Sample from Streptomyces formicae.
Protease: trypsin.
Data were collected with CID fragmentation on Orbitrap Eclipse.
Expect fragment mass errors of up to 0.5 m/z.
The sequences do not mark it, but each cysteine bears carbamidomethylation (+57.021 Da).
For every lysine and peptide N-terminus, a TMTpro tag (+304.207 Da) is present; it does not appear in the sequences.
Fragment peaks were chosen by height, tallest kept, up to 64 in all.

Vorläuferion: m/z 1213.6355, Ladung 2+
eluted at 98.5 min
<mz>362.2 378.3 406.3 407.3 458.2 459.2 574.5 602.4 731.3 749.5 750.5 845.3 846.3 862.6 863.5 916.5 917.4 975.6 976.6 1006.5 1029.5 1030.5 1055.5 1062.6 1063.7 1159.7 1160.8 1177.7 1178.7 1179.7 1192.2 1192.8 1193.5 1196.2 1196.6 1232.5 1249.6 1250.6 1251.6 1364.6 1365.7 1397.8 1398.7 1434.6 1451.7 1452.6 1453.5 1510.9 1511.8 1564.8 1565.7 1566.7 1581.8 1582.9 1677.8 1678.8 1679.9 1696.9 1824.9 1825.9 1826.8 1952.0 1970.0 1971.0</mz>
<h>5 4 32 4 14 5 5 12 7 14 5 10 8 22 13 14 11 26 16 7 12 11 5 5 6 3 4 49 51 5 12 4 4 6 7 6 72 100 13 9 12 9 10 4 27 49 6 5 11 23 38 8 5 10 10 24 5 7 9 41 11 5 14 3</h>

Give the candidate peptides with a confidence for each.
  TPVFLLSDGYLANGSEPWR [99%]

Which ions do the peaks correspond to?
378.3,a1
406.3,b1
407.3,b1 13C
458.2,y3
459.2,y3 13C
574.5,a3
602.4,b3
731.3,y6
749.5,b4
750.5,b4 13C
845.3,y7
862.6,b5
863.5,b5 13C
916.5,y8
975.6,b6
976.6,b6 13C
1029.5,y9
1062.6,b7
1159.7,b8-H2O
1177.7,b8
1192.8,y10
1232.5,y11-NH3
1249.6,y11
1364.6,y12
1397.8,b10
1398.7,b10 13C
1434.6,y13-NH3
1451.7,y13
1510.9,b11
1564.8,y14
1581.8,b12
1677.8,y15
1678.8,b13-NH3
1679.9,b13-NH3 13C
1824.9,y16
1952.0,b16-NH3

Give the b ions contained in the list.
b1, b3, b4, b5, b6, b7, b8, b10, b11 and b12.

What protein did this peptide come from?
2-oxoacid:acceptor oxidoreductase subunit alpha (J4032_03500, A0ABY3WG69), residues 429 to 447; the same sequence is also encoded elsewhere (other genes: 1).

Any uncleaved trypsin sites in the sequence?
Missed cleavages: none.